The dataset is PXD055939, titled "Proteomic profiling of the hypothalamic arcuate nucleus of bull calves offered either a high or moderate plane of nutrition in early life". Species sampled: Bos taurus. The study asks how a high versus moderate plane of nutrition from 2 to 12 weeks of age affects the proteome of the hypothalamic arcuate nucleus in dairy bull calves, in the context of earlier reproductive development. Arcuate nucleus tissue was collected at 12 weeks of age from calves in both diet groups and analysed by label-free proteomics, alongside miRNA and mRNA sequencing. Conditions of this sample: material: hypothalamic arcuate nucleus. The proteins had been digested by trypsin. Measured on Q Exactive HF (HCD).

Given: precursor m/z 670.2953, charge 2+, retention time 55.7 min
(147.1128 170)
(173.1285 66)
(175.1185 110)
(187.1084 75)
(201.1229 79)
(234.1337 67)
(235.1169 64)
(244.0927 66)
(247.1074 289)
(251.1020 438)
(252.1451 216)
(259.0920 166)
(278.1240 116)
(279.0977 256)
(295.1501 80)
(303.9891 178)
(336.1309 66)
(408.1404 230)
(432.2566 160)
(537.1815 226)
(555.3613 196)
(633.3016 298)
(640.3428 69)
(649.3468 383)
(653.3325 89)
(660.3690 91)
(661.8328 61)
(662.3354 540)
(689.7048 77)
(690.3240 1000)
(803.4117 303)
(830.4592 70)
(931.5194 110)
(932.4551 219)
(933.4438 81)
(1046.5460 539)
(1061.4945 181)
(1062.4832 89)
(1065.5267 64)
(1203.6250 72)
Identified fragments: -
Match: no confident match